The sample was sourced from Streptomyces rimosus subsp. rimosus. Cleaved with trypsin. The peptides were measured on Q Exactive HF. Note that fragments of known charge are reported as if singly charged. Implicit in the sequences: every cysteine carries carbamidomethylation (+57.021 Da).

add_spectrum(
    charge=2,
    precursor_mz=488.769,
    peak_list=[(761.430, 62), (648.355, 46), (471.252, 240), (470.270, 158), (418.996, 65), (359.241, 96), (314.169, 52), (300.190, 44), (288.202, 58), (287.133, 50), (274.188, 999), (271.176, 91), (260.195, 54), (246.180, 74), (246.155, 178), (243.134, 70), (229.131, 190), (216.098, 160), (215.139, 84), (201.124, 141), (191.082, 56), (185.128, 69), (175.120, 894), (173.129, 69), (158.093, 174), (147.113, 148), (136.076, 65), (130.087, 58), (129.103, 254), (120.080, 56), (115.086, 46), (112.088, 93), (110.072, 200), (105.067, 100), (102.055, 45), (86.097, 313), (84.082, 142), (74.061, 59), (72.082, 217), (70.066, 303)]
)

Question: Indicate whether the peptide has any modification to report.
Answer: No.

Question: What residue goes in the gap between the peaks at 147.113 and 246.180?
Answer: Here the gap is 99.067, a match for valine (V) with its residue mass of 99.068.

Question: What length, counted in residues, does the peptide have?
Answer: 9 residues in total.

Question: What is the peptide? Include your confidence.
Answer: {"SQISTVDVK": "firm"}

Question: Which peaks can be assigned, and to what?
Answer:
imm. V 72.082
imm. T 74.061
imm. K-17 84.082
imm. L/I 86.097
y1-18 129.103
y1-17 130.087
y1 147.113
b2 216.098
y2 246.180
y6 648.355
y7 761.430